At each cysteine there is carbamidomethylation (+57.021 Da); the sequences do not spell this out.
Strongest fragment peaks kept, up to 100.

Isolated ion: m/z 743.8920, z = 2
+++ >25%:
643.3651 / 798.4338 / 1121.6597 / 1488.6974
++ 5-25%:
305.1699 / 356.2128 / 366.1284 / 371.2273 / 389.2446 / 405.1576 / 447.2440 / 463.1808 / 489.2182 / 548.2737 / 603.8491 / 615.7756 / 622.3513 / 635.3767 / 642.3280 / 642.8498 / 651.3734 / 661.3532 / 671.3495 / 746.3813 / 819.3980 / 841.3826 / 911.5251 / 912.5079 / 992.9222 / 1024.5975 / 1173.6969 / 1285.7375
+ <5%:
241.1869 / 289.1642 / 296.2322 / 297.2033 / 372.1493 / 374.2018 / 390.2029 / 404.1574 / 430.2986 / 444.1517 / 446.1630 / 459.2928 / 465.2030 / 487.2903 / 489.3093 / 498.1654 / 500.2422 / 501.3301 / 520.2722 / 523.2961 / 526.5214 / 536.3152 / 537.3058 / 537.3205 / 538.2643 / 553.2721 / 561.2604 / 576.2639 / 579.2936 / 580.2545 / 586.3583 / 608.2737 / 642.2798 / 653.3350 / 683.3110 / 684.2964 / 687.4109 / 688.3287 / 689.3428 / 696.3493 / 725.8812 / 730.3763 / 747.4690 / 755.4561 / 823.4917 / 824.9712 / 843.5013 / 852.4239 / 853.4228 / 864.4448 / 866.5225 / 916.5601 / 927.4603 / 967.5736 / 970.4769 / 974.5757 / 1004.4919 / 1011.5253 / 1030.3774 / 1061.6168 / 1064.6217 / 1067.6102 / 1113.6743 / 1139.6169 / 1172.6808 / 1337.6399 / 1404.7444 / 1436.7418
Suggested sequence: SDYPLIYVFEIK
Estimated probability: 99%
Chemical formula: C73H107N13O20 | Theoretical neutral mass: 1485.7755 Da | Matched intensity: 38% | Cleavages seen: 7 of 11 | Protein match: GIY-YIG domain-containing protein (Fjoh_2998, A5FFK7) | Location: 57-68 | Taxon: Flavobacterium johnsoniae | Measured neutral mass: 1485.769 Da
Peak labels:
m/z 1121.6597: y9
m/z 798.4338: y6
m/z 911.5251: y7
m/z 463.1808: b4
m/z 635.3767: y5
m/z 389.2446: y3
m/z 671.3495: b6-H2O
m/z 1024.5975: y8
m/z 366.1284: b3
m/z 371.2273: y3-H2O
m/z 548.2737: a5
m/z 661.3532: a6
m/z 390.2029: int(FEI)
m/z 489.3093: int(LIYV)
m/z 536.3152: y4
m/z 586.3583: int(PLIYV)
m/z 576.2639: b5
m/z 853.4228: b7 M+1
m/z 852.4239: b7
m/z 487.2903: int(YPLI)
m/z 689.3428: b6

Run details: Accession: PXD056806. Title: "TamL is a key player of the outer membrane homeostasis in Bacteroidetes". Sample from Flavobacterium johnsoniae. Sample conditions: medium: CYE medium. Digestion protease: trypsin. The spectra were recorded on timsTOF Pro.